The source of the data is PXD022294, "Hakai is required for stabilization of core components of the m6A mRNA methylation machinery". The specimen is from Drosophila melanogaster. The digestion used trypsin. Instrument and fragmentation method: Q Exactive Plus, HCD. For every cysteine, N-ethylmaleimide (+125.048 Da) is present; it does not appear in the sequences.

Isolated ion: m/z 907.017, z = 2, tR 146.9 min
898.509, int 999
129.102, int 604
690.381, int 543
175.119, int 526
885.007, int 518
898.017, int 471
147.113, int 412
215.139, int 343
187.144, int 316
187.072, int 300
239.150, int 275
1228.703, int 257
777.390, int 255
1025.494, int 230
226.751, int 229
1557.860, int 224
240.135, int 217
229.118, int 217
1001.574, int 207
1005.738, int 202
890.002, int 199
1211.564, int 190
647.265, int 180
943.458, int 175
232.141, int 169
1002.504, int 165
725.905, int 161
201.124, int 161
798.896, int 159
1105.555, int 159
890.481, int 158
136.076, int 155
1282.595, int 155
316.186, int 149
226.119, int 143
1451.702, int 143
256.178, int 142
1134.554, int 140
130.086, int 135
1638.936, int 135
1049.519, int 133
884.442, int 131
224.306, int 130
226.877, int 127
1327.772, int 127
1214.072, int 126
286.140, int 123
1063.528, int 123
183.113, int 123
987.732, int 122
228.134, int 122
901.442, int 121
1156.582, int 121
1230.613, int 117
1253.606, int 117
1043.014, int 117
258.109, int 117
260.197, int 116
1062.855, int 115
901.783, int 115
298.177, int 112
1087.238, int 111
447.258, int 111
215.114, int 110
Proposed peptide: VRETVNINQSLLTLGR (prob. 0.90)
Mods: none
Monoisotopic mass: 1812.0217 Da
Cleavages seen: 6 of 15
From protein: Kinesin-like protein Klp61F (Klp61F, P46863)
Residues: 279-294
Protein's organism: Drosophila melanogaster
Precursor neutral mass: 1812.019 Da
Fragment assignments: 175.119 y_1, 215.114 y_2-NH3, 232.141 y_2, 239.150 b_2-NH3, 256.178 b_2, 725.905 b_13-H2O++, 898.017 prec-H2O++, 898.509 prec-NH3++, 1001.574 y_9, 1228.703 y_11, 1327.772 y_12, 1557.860 y_14